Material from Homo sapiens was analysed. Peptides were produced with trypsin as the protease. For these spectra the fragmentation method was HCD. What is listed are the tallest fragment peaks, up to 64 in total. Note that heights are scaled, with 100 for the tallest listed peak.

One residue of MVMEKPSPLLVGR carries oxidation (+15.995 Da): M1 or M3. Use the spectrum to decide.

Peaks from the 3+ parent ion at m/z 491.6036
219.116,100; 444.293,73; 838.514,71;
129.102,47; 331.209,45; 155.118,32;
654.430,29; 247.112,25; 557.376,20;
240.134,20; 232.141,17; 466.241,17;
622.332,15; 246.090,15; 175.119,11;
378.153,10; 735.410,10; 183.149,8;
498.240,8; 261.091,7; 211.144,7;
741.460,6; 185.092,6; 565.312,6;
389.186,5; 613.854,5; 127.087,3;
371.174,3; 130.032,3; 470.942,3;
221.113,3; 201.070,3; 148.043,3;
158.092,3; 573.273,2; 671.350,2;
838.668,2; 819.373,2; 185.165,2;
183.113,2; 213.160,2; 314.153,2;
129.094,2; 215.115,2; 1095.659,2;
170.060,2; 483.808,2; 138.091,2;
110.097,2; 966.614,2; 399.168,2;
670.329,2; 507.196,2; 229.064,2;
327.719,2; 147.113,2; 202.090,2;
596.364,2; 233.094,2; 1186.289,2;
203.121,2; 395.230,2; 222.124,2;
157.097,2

The site of modification is M1; the peptide is M(ox)VMEKPSPLLVGR. M1 accounts for b2 at 247.112 and y11++ at 613.854, which M3 cannot do.

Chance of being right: 99%
Fragment assignments: 219.116 -> a2 | 444.293 -> y4 | 838.514 -> y8 | 129.102 -> VG-CO internal | 331.209 -> y3 | 654.430 -> y6 | 247.112 -> b2 | 557.376 -> y5 | 232.141 -> y2 | 175.119 -> y1 | 378.153 -> b3 | 183.149 -> PL-CO internal | 261.091 -> ME internal | 211.144 -> PL internal | 741.460 -> y7 | 185.092 -> PS internal | 389.186 -> MEK internal | 613.854 -> y11++ | 371.174 -> MEK-H2O internal | 158.092 -> y1-NH3 | 819.373 -> b7 | 185.165 -> LV-CO internal | 183.113 -> b2-CH4SO | 213.160 -> LV internal | 314.153 -> b3-CH4SO | 215.115 -> y2-NH3 | 1095.659 -> y10 | 483.808 -> y9++ | 966.614 -> y9 | 507.196 -> b4 | 327.719 -> y6++ | 233.094 -> ME-CO internal | 395.230 -> PSPL internal | 157.097 -> VG internal